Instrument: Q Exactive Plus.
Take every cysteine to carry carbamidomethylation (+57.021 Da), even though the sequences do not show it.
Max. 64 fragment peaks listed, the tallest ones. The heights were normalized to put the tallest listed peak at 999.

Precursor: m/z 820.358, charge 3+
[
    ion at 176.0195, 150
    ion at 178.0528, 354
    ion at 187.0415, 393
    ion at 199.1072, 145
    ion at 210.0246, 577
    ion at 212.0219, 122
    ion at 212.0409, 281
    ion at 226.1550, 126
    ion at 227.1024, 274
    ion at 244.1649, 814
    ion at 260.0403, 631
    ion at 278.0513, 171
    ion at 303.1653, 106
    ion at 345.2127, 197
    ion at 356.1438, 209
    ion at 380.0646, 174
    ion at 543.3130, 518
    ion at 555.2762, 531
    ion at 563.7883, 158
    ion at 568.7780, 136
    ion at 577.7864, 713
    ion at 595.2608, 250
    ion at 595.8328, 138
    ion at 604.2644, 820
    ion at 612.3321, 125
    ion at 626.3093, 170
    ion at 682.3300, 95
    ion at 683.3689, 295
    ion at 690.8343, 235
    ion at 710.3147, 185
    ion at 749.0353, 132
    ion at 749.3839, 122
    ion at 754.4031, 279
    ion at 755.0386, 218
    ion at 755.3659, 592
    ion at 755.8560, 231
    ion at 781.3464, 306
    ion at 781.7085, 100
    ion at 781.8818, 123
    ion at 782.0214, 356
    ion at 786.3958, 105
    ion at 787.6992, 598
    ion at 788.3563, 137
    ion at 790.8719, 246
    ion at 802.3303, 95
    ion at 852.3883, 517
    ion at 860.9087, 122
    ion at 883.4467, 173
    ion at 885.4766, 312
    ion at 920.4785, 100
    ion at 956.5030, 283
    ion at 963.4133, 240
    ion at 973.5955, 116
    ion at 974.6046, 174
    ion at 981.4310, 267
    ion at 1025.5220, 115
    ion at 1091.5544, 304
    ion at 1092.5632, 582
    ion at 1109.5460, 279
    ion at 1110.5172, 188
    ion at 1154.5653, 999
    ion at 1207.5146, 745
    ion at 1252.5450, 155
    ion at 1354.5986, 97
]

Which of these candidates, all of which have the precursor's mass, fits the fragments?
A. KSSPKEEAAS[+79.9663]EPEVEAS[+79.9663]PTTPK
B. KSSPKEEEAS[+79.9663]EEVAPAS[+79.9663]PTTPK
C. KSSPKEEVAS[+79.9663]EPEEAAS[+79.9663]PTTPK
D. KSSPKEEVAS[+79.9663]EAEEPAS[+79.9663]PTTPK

C

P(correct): 0.95
Annotated peaks: {"b11-H3PO4": 1154.5653, "y11++": 604.2644, "y2": 244.1649, "y11": 1207.5146, "b11-H3PO4++": 577.7864, "precursor-H3PO4+++": 787.6992, "y11-H3PO4++": 555.2762, "y5": 543.3130, "y8": 852.3883, "b8": 885.4766, "y7": 781.3464, "y7-H3PO4": 683.3689, "b9": 956.5030, "y8-H3PO4": 754.4031, "y11-H3PO4": 1109.5460, "internal EP": 227.1024, "y9": 981.4310, "y11-H2O++": 595.2608, "b15-H3PO4++": 790.8719, "y9-H2O": 963.4133, "b13-H3PO4++": 690.8343, "internal EPE": 356.1438, "y3": 345.2127, "y6": 710.3147, "y9-H3PO4": 883.4467, "b12-H3PO4++": 626.3093, "b11": 1252.5450, "b2-NH3": 199.1072, "y15-H3PO4++": 788.3563, "y2-H2O": 226.1550, "y6-H3PO4": 612.3321, "b10-H3PO4": 1025.5220, "b3": 303.1653, "b7": 786.3958}